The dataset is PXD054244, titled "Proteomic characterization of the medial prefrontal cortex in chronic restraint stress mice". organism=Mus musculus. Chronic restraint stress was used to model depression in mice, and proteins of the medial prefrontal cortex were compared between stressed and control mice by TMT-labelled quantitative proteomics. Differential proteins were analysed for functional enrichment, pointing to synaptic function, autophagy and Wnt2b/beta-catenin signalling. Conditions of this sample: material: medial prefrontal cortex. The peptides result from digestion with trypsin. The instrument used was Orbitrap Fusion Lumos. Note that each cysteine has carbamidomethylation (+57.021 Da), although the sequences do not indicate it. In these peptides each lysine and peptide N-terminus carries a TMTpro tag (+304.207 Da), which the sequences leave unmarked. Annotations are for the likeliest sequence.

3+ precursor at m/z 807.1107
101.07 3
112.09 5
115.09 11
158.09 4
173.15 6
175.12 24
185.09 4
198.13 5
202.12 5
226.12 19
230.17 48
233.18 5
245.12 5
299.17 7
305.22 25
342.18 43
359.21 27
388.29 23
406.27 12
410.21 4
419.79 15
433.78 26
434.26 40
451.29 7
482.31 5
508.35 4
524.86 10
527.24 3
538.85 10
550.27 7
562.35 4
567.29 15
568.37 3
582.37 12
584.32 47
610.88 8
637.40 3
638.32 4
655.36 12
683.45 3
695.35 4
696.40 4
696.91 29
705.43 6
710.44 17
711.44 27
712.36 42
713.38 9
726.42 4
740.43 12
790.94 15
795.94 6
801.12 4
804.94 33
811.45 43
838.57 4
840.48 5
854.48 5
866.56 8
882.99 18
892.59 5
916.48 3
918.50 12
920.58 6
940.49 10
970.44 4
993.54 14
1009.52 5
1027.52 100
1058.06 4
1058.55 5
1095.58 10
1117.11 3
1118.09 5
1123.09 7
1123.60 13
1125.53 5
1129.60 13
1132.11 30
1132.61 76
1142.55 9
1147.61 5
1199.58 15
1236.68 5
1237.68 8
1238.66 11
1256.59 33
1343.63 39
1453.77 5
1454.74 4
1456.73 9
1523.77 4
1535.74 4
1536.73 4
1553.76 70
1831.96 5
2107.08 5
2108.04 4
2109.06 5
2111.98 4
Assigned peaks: [(175.12, "y1 +R"), (359.21, "y3 +PS"), (584.32, "y5 +PQ"), (655.36, "y6 +A"), (712.36, "y7 +G"), (811.45, "y8 +V"), (940.49, "y9 +E"), (1027.52, "y10 +S"), (1142.55, "y11 +D"), (1199.58, "y12 +G"), (1256.59, "y13 +G"), (1343.63, "y14 +S"), (1456.73, "y15 +L"), (1553.76, "y16 +P"), (993.54, "y17(2+) +K"), (434.26, "b1 +E"), (866.56, "b2 +K"), (433.78, "b2(2+)"), (482.31, "b3(2+) +P"), (538.85, "b4(2+) +L"), (582.37, "b5(2+) +S"), (610.88, "b6(2+) +G"), (696.91, "b8(2+) +GD"), (740.43, "b9(2+) +S"), (804.94, "b10(2+) +E"), (854.48, "b11(2+) +V"), (882.99, "b12(2+) +G"), (918.50, "b13(2+) +A"), (1123.09, "b17(2+)"), (158.09, "y1-NH3"), (245.12, "y2-NH3"), (342.18, "y3-NH3"), (567.29, "y5-NH3"), (638.32, "y6-NH3"), (695.35, "y7-NH3"), (1009.52, "y10-H2O"), (1125.53, "y11-NH3"), (1535.74, "y16-H2O"), (1536.73, "y16-NH3"), (795.94, "b10-H2O(2+)"), (406.27, "a1"), (838.57, "a2"), (801.12, "precursor-H2O(3+)"), (185.09, "internal PS"), (198.13, "internal PQ-CO"), (226.12, "internal PQ"), (410.21, "internal PQPS"), (101.07, "imm Q"), (112.09, "imm R-NH3"), (305.22, "whole tag"), (1123.60, "b17(2+)+i")]
Candidate: EKPLSGGDSEVGAPQPSR
Est. probability: 99%
Modified residues: only the fixed ones
Precursor error: +4.2 ppm
Explained intensity: 66%
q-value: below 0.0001
Protein match: Protein bassoon (Bsn, O88737)
Taxon: Mus musculus
Neutral mass: 2418.310 Da
Order not fixed by the main ion series: P14-Q15, P16-S17